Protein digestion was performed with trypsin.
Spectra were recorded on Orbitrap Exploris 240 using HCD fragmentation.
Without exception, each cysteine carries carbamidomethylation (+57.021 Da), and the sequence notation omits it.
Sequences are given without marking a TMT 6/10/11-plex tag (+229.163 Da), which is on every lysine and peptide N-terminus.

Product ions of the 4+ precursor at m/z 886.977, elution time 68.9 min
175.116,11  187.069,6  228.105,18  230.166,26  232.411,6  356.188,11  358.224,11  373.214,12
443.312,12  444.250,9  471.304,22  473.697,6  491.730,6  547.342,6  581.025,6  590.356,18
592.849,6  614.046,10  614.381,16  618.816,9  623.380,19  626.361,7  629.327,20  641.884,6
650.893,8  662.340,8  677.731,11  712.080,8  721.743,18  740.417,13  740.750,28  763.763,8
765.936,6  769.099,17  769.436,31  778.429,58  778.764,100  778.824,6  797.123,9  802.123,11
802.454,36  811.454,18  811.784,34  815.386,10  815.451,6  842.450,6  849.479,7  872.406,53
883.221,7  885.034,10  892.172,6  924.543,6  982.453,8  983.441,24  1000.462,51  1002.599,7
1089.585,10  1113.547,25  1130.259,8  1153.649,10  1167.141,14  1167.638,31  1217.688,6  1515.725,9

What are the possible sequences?
AGIPKEEVKEVYMGNVIQGGEGQAPTR - very high, 99%

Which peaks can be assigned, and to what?
y1 175.116; internal-GE 187.069; tag ion 230.166; y3-17 356.188; b2 358.224; y3 373.214; a3 443.312; y4 444.250; b3 471.304; y10-18(2+) 491.730; b9(3+) 547.342; b10(3+) 590.356; b11(3+) 623.380; y6 629.327; b8(2+) 641.884; b12(3+) 677.731; b14(3+) 740.417; b14(3+) M+1 740.750; b15(3+) 778.429; b15(3+) M+1 778.764; b16(3+) 811.454; b16(3+) M+1 811.784; y8 815.386; y9 872.406; b10(2+) 885.034; y10-18 982.453; y10-17 983.441; y10 1000.462; y11 1113.547; b15(2+) 1167.141; b15(2+) M+1 1167.638

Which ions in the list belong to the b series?
b2, b3, b8, b9, b10, b11, b12, b14, b15 and b16.

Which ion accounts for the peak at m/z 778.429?
Peak at m/z 778.429, assigned b15(3+): the first 15 residues (AGIPKEEVKEVYMGN), charge 3+.